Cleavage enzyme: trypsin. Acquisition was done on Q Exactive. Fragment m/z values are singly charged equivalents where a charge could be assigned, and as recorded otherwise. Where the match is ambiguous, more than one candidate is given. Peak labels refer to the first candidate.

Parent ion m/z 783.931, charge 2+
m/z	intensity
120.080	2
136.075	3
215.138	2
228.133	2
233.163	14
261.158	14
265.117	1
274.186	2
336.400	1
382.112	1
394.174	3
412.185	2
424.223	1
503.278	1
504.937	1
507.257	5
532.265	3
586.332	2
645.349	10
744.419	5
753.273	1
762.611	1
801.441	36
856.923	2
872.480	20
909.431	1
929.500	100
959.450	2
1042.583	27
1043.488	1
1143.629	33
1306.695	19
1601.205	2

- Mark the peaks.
  m/z 120.080: imm. F
m/z 136.075: imm. Y
m/z 215.138: int(TL)
m/z 228.133: int(AGV)
m/z 233.163: a2
m/z 261.158: b2
m/z 265.117: int(YT)
m/z 274.186: y2
m/z 394.174: int(FYT-H2O)
m/z 412.185: int(FYT)
m/z 424.223: b3
m/z 507.257: b4-H2O
m/z 532.265: y4
m/z 645.349: y5
m/z 744.419: y6
m/z 801.441: y7
m/z 872.480: y8
m/z 929.500: y9
m/z 1042.583: y10
m/z 1143.629: y11
m/z 1306.695: y12

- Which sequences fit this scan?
  LFYTLGAGVIEEVR
P(correct): 99%